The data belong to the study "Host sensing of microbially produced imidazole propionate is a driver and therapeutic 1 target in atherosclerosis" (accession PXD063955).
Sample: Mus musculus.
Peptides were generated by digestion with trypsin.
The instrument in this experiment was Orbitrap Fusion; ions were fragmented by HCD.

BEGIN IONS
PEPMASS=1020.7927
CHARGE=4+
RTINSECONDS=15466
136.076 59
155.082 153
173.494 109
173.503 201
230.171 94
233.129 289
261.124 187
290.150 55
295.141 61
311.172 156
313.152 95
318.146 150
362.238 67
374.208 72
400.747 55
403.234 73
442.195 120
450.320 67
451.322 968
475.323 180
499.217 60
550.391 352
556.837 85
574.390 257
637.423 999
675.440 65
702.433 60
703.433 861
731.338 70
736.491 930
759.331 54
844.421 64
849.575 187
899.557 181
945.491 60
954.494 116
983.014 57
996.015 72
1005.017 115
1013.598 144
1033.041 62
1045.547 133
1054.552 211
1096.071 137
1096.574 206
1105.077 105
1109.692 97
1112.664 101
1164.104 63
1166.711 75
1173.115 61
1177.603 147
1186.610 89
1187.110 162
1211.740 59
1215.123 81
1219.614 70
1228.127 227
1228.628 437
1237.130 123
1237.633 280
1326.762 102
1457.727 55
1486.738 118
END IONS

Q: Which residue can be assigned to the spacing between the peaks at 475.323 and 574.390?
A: Gap: 99.067 | Match: valine (V) | Residue mass: 99.068

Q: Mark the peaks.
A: y3 637.423; y1 451.322; y4 736.491; b4 703.433; b21-NH3++ 1228.628; y2 550.391; int PY-CO 233.129; b21++ M+1 1237.633; b3 574.390; b21-H2O++ 1228.127; b18++ 1054.552; b19-NH3++ 1096.574; y5 849.575; int PY 261.124; b6 899.557; b2 475.323; b20++ M+1 1187.110; int PVN 311.172; int GP 155.082; int GPY 318.146; b20-H2O++ 1177.603; b7 1013.598; b19-H2O++ 1096.071; b18-H2O++ 1045.547; b21++ 1237.130; int PSQE 442.195; b16++ 954.494; b17++ 1005.017; b19++ 1105.077; b10 1326.762; b8 1112.664; y7 1109.692; int PSQ 313.152; b20++ 1186.610; y8 1166.711; int PYI 374.208; b17-H2O++ 996.015; b1 362.238; a4 675.440; int PSQ-H2O 295.141; b16-H2O++ 945.491; int PSQEG 499.217; immonium Y 136.076; b9 1211.740; b25++ 1457.727

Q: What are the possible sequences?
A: (tmtpro)-GLVEPVNVVDNGDGTHTVTYTPSQEGPYIVSVK(tmtpro) (99%)

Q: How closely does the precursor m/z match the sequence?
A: The calculated value is m/z 1020.7910, and the resulting error is +1.7 ppm.